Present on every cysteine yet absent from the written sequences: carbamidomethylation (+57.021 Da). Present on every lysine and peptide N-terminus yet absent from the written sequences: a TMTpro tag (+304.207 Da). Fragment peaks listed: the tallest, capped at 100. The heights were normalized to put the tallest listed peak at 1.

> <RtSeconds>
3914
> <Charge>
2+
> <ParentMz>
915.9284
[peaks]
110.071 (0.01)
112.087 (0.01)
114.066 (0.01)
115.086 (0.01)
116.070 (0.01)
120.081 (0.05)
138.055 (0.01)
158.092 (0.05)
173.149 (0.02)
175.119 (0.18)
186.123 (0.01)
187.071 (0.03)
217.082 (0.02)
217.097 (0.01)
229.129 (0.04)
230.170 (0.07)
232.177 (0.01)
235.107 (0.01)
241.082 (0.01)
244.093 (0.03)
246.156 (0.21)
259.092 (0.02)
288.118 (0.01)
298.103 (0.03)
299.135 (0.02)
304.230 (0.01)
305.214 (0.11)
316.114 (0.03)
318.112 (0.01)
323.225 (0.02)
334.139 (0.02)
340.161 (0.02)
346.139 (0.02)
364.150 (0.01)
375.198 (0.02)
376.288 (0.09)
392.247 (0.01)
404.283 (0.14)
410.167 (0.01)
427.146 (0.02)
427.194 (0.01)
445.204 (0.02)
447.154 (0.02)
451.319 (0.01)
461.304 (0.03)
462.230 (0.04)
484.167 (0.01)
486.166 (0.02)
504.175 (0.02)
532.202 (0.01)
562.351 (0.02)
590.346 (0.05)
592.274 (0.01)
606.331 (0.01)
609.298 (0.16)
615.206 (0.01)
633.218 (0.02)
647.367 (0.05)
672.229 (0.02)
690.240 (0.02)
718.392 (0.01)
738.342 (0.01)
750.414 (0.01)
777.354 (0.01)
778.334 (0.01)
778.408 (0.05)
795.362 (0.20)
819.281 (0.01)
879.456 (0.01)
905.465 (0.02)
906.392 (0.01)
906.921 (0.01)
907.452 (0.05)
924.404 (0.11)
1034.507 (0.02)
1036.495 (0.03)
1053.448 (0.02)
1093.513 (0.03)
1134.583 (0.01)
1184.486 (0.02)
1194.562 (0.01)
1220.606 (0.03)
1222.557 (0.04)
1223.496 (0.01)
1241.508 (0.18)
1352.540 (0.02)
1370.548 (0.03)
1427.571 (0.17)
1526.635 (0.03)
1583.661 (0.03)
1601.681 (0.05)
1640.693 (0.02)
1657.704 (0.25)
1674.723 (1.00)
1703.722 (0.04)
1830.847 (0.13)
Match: VGEGMEEGEFSEAR [high]
Molecular formula: C70[13C]7H120N18[15N]2O29S; Calculated mass: 1829.8426 Da; Explained intensity: 59%; Cleavages seen: 13 of 13; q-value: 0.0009; Observed mass: 1829.842 Da; Cleavage: one end was not made by the enzyme; Stretches of unproven order: none
Fragment assignments: y1+ 175.119 | y2+ 246.156 | y3+ 375.198 | y4+ 462.230 | y5+ 609.298 | y6+ 738.342 | y7+ 795.362 | y8+ 924.404 | y9+ 1053.448 | y10+ 1184.486 | y11+ 1241.508 | y12+ 1370.548 | y13+ 1427.571 | b1+ 404.283 | b2+ 461.304 | b3+ 590.346 | b4+ 647.367 | b5+ 778.408 | b6+ 907.452 | b7+ 1036.495 | b8+ 1093.513 | b9+ 1222.557 | y1-NH3+ 158.092 | y2-NH3+ 229.129 | y4-NH3+ 445.204 | y5-NH3+ 592.274 | y7-H2O+ 777.354 | y7-NH3+ 778.334 | y8-H2O+ 906.392 | y11-H2O+ 1223.496 | y12-H2O+ 1352.540 | a1+ 376.288 | a3+ 562.351 | a5+ 750.414 | a6+ 879.456 | a9+ 1194.562 | precursor-H2O++ 906.921 | precursor+ 1830.847 | internal GE 187.071 | internal SE 217.082 | internal FS-H2O 217.097 | internal FS 235.107 | internal EE-H2O 241.082 | internal GEG 244.093 | internal EE 259.092 | internal SEA 288.118 | internal EEG-H2O 298.103 | internal EEG 316.114 | internal EGM 318.112 | internal GEF 334.139 | internal EFS-H2O 346.139 | internal EFS 364.150 | internal EGME 447.154 | imm R-NH3 112.087 | imm F 120.081 | cleaved tag 305.214

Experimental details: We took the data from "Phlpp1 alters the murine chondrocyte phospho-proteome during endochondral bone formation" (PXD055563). The sample is from Mus musculus. The sample: material: chondrocytes; extract: total protein (unenriched); fraction: 05. The digest was prepared with trypsin. Instrument | Orbitrap Fusion Lumos.